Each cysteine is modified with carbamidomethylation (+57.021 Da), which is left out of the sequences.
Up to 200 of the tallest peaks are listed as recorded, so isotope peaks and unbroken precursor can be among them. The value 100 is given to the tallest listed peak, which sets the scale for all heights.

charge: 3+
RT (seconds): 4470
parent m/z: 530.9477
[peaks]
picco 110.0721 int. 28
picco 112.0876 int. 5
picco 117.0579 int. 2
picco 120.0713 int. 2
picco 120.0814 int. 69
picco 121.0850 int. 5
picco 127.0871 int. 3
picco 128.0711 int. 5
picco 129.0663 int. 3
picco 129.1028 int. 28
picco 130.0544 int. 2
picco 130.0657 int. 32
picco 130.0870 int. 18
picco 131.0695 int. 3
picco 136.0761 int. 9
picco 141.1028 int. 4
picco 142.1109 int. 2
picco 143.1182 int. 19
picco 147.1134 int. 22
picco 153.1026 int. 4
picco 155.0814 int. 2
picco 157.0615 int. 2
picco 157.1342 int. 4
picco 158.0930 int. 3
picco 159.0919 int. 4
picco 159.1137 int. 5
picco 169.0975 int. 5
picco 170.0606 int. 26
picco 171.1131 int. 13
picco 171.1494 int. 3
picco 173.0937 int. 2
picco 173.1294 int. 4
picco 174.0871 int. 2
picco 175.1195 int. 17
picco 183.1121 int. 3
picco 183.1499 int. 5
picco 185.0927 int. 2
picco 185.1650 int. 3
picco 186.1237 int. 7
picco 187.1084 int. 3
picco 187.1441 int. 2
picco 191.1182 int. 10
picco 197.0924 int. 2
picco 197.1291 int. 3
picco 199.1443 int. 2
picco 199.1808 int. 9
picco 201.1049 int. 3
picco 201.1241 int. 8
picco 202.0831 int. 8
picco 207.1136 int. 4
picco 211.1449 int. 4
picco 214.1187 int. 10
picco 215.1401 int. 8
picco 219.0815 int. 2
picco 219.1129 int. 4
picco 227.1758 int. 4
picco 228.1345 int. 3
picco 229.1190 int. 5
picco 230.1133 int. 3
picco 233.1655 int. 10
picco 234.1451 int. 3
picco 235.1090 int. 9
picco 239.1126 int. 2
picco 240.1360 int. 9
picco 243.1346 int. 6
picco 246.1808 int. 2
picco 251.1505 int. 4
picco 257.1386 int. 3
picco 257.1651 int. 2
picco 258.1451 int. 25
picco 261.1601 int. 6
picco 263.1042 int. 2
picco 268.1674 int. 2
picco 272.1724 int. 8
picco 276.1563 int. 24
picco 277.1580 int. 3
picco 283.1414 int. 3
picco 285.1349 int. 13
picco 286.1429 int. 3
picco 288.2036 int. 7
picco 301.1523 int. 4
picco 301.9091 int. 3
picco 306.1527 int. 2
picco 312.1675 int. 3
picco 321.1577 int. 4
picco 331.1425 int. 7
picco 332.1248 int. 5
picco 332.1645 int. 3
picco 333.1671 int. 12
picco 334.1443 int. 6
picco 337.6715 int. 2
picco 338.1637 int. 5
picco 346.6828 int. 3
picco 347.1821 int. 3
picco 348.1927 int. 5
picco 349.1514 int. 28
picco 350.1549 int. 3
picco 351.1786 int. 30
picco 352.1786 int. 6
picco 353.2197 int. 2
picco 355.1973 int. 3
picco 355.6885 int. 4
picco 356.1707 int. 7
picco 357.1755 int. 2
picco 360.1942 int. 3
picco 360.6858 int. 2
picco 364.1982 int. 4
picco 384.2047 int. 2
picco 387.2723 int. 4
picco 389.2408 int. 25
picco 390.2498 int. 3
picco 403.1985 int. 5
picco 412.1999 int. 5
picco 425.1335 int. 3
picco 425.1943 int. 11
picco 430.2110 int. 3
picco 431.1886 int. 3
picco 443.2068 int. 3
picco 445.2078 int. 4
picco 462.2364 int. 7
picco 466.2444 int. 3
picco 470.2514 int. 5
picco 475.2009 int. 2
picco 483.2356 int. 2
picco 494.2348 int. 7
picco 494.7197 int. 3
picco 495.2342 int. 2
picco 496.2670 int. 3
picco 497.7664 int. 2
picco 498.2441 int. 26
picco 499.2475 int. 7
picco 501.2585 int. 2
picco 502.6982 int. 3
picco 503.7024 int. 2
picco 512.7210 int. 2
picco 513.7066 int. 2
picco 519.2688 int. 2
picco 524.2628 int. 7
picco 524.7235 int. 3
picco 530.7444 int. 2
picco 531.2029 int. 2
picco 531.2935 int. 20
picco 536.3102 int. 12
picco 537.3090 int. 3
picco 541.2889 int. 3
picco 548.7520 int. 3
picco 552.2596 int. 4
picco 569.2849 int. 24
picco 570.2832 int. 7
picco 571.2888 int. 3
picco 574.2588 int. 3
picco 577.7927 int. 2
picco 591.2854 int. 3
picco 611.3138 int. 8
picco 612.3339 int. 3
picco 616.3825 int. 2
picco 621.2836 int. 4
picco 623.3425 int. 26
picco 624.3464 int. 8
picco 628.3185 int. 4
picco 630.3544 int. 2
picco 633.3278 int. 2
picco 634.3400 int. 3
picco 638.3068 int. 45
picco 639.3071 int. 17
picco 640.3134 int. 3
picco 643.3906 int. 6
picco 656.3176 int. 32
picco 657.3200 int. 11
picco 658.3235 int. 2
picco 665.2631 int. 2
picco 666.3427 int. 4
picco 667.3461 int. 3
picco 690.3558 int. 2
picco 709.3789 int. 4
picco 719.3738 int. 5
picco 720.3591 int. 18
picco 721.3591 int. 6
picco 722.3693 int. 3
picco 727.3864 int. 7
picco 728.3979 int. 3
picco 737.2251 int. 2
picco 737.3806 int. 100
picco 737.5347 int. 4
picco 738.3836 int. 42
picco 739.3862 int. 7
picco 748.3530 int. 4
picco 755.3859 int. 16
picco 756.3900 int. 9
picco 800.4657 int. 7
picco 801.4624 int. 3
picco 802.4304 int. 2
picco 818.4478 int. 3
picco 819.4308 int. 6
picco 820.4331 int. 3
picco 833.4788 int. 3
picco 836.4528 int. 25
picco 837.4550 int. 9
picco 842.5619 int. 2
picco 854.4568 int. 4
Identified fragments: y1 (147.11); y2 (276.16); y3 (389.24); y4 (536.31); y5 (623.34); y6 (737.38); y7 (836.45); b2 (214.12); b3 (351.18); b4 (498.24); b5 (569.28); b6 (656.32); b7 (755.39); b8 (854.46); y1-H2O (129.10); y1-NH3 (130.09); y2-H2O (258.15); y6-H2O (719.37); y6-NH3 (720.36); y6-H2O++ (360.19); y6-NH3++ (360.69); y7-H2O (818.45); y7-NH3 (819.43); b2-NH3 (197.09); b3-H2O (333.17); b5-NH3 (552.26); b6-H2O (638.31); b10-H2O++ (519.27); a2 (186.12); a4 (470.25); a5 (541.29); a6 (628.32); a7 (727.39); int SV-CO (159.11); int SV-H2O (169.10); int VV-CO (171.15); int NS-CO (174.09); int SV (187.11); int FA-CO (191.12); int VV (199.14); int NS (202.08); int SF-CO (207.11); int IE-CO (215.14); int FA (219.11); int FI-CO (233.17); int SF (235.11); int IE (243.13); int HF-CO (257.14); int FI (261.16); int VNS-H2O (283.14); int HF (285.13); int VNS (301.15); int NSF-H2O (331.14); int SFI (348.19); int NSF (349.15); int HFA (356.17); int VHF (384.20); int HFAS (443.21); int NSFI (462.24); Imm-H (110.07); Imm-F (120.08); Imm-F M+1 (121.09); y2 M+1 (277.16); int NSF M+1 (350.15); b3 M+1 (352.18); int HFA M+1 (357.18); b4 M+1 (499.25); y4 M+1 (537.31); b5 M+1 (570.28); b5 M+2 (571.29); y5 M+1 (624.35); b6-H2O M+1 (639.31); b6-H2O M+2 (640.31); b6 M+1 (657.32); b6 M+2 (658.32); y6-NH3 M+1 (721.36); y6 M+1 (738.38); y6 M+2 (739.39); b7 M+1 (756.39); y7-NH3 M+1 (820.43); y7 M+1 (837.46)
Possible sequences:
#1 NVHFASVVNSFIEK (99%)
PTMs: none
Formula: C73H111N19O21
Share of listed intensity explained: 65%
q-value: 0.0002
Species: Homo sapiens
Residues the ladder does not order: N1-V2

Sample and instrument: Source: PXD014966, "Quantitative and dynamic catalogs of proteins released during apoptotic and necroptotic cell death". Material from Homo sapiens was analysed. Recorded for this sample: time: 1 h; method: label-free. Enzymatic digestion was performed using trypsin. Peptide fragmentation: HCD.